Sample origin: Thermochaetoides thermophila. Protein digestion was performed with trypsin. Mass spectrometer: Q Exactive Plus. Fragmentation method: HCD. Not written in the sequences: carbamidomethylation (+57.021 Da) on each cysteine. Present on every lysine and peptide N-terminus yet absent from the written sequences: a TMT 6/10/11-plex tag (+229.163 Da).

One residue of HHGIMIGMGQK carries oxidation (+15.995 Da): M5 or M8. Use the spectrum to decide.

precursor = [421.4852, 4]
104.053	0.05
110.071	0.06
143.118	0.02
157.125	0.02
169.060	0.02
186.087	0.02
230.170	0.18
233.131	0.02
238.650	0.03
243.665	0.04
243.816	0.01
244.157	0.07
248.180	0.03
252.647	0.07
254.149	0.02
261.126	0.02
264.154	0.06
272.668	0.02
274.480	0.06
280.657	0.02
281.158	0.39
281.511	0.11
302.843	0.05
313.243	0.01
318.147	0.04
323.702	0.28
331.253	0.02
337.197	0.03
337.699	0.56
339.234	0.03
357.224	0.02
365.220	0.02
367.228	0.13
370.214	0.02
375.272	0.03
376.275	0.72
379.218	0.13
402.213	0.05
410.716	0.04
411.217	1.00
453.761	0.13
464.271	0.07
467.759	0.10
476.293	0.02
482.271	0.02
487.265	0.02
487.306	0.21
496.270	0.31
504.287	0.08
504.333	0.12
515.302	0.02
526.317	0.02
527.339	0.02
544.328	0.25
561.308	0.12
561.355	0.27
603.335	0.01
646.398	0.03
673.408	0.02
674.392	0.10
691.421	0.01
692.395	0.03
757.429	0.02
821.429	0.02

Modification site M5, peptide HHGIM(+15.99)IGMGQK. A fit to b5^2+ at 411.217, b6^2+ at 467.759 and b7^2+ at 496.270 is obtained with M5 and not with M8.

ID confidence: 99%
Peak labels: 376.275 is y1, 504.333 is y2, 561.355 is y3, 692.395 is y4, 367.228 is b1, 504.287 is b2, 252.647 is b2^2+, 561.308 is b3, 281.158 is b3^2+, 674.392 is b4, 337.699 is b4^2+, 821.429 is b5, 411.217 is b5^2+, 274.480 is b5^3+, 467.759 is b6^2+, 496.270 is b7^2+, 487.306 is y2-NH3, 244.157 is y2-NH3^2+, 544.328 is y3-NH3, 272.668 is y3-NH3^2+, 757.429 is b5-CH4SO, 402.213 is b5-H2O^2+, 487.265 is b7-H2O^2+, 339.234 is a1, 476.293 is a2, 646.398 is a4, 186.087 is internal GQ, 233.131 is internal IM(+15.99)-CO, 261.126 is internal IM(+15.99), 318.147 is internal GIM(+15.99), 104.053 is M immonium, 110.071 is H immonium, 230.170 is whole tag